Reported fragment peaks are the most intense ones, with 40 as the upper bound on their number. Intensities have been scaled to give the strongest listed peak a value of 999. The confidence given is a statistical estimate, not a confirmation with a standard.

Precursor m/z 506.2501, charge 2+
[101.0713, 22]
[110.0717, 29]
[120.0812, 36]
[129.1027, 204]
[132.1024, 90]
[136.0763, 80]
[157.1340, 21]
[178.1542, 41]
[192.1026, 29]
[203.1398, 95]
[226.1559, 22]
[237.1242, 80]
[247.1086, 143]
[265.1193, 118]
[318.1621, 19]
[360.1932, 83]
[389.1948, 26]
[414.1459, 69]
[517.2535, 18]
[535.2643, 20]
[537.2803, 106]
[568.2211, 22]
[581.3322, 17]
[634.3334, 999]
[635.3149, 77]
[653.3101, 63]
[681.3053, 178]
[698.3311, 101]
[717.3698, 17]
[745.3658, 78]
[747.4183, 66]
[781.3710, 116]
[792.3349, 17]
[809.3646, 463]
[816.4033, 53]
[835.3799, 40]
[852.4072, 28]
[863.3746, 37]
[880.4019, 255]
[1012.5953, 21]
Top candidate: M(ox)EHPGLQAI
Certainty: high
PTMs: oxidation on M1 | Elemental formula: C43H70N12O14S | Error: +0.1 ppm | Explained intensity: 41% | Cleavages seen: 5 of 8 | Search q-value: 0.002 | Source protein: TELO2-interacting protein 1 homolog (TTI1, O43156) | Species: Homo sapiens | Observed mass: 1010.486 Da
Identified fragments:
[101.0713, 22] "imm Q"
[110.0717, 29] "imm H"
[120.0812, 36] "unknown"
[129.1027, 204] "unknown"
[132.1024, 90] "y1"
[136.0763, 80] "unknown"
[157.1340, 21] "unknown"
[178.1542, 41] "unknown"
[192.1026, 29] "unknown"
[203.1398, 95] "y2"
[226.1559, 22] "unknown"
[237.1242, 80] "unknown"
[247.1086, 143] "unknown"
[265.1193, 118] "unknown"
[318.1621, 19] "unknown"
[360.1932, 83] "unknown"
[389.1948, 26] "unknown"
[414.1459, 69] "b3"
[517.2535, 18] "unknown"
[535.2643, 20] "unknown"
[537.2803, 106] "unknown"
[568.2211, 22] "b5"
[581.3322, 17] "y6-NH3"
[634.3334, 999] "unknown"
[635.3149, 77] "unknown"
[653.3101, 63] "a6"
[681.3053, 178] "b6"
[698.3311, 101] "unknown"
[717.3698, 17] "unknown"
[745.3658, 78] "b7-CH4SO"
[747.4183, 66] "unknown"
[781.3710, 116] "a7"
[792.3349, 17] "b7-NH3"
[809.3646, 463] "b7"
[816.4033, 53] "b8-CH4SO"
[835.3799, 40] "unknown"
[852.4072, 28] "a8"
[863.3746, 37] "b8-NH3"
[880.4019, 255] "b8"
[1012.5953, 21] "unknown"

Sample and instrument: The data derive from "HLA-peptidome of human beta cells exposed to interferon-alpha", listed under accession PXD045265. Sample from Homo sapiens. Conditions of this sample: strain: ECN90 beta-cell line; material: pancreatic beta cells; treatment: interferon-alpha; fraction: even HPLC fractions pool. Proteolytic digestion was not part of the sample preparation. Data acquired on Q Exactive HF.